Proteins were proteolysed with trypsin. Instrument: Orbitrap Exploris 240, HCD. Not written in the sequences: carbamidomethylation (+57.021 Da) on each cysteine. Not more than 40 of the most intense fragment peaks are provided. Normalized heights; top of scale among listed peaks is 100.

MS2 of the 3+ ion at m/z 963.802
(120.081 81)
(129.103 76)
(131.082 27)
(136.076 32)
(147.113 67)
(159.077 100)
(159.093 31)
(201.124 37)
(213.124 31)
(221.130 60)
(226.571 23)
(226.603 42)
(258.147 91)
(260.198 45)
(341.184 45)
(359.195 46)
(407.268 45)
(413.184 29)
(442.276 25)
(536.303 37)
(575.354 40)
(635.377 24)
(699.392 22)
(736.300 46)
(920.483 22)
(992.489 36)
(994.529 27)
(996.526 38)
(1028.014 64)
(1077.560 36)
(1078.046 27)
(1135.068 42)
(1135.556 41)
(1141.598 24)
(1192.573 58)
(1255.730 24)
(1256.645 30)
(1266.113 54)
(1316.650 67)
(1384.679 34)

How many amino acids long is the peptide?
Peptide length = 26 residues.

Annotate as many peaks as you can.
147.113 -> y1 +K, 260.198 -> y2 +L, 407.268 -> y3 +F, 536.303 -> y4 +E, 635.377 -> y5 +V, 994.529 -> y8 +MEV, 1141.598 -> y9 +F, 1256.645 -> y10 +D, 1384.679 -> y11 +Q, 992.489 -> y17^2+, 1028.014 -> y18^2+ +A, 1077.560 -> y19^2+ +V, 1135.068 -> y20^2+ +D, 1192.573 -> y21^2+ +D, 1266.113 -> y22^2+ +F, 1316.650 -> y23^2+ +T, 159.077 -> b2 +TG, 258.147 -> b3 +V, 359.195 -> b4 +T, 129.103 -> y1-H2O, 341.184 -> b4-H2O, 131.082 -> a2, 201.124 -> internal VT, 120.081 -> imm F

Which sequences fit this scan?
TGVTFDDVAGVDEAKQDFMEVVEFLK, 99%

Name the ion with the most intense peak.
Ion b2 is the peak at m/z 159.077: the first 2 residues (TG), charge 1+.

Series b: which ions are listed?
b2, b3 and b4.

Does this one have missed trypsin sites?
Yes: after K15 (1 in all).